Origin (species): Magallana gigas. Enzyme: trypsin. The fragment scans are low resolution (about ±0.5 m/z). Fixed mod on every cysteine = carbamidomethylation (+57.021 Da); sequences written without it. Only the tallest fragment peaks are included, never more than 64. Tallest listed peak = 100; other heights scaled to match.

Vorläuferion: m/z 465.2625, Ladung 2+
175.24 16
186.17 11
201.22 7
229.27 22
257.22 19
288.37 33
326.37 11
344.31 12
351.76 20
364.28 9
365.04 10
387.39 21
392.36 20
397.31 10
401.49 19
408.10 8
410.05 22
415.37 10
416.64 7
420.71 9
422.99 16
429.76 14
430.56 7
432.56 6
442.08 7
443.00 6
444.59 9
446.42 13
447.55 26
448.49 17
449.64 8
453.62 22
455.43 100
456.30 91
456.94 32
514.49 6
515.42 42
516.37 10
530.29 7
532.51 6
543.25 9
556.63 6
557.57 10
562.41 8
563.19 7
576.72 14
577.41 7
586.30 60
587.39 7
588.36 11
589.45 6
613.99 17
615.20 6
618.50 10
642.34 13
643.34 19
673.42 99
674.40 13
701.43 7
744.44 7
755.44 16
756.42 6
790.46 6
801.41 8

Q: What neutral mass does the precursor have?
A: 928.510 Da, the result of (m/z minus 1.00728) times 2.

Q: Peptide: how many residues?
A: A total of 10 residues.

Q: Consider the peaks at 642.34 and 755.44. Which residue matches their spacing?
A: The gap amounts to 113.10; the matching residue is leucine or isoleucine (L/I) at residue mass 113.08.

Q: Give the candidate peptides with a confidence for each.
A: AGGASAQVLR
Estimated confidence: secure

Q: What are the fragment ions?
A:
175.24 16 y1
186.17 11 b3
201.22 7 ?
229.27 22 a4
257.22 19 b4
288.37 33 y2
326.37 11 ?
344.31 12 b5
351.76 20 ?
364.28 9 ?
365.04 10 ?
387.39 21 y3
392.36 20 ?
397.31 10 b6-H2O
401.49 19 y8²⁺
408.10 8 ?
410.05 22 ?
415.37 10 b6
416.64 7 ?
420.71 9 ?
422.99 16 ?
429.76 14 ?
430.56 7 ?
432.56 6 ?
442.08 7 ?
443.00 6 ?
444.59 9 ?
446.42 13 ?
447.55 26 ?
448.49 17 ?
449.64 8 ?
453.62 22 ?
455.43 100 ?
456.30 91 ?
456.94 32 ?
514.49 6 ?
515.42 42 y4
516.37 10 y4 13C
530.29 7 ?
532.51 6 ?
543.25 9 b7
556.63 6 ?
557.57 10 ?
562.41 8 ?
563.19 7 ?
576.72 14 ?
577.41 7 ?
586.30 60 y5
587.39 7 y5 13C
588.36 11 ?
589.45 6 ?
613.99 17 ?
615.20 6 ?
618.50 10 ?
642.34 13 b8
643.34 19 ?
673.42 99 y6
674.40 13 y6 13C
701.43 7 ?
744.44 7 y7
755.44 16 b9
756.42 6 b9 13C
790.46 6 ?
801.41 8 y8

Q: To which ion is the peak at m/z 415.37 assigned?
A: m/z: 415.37 | Ion: b6 | Description: the first 6 residues (AGGASA), charge 1+

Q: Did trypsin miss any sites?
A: It has none.

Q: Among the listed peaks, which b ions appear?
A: b3, b4, b5, b6, b7, b8 and b9.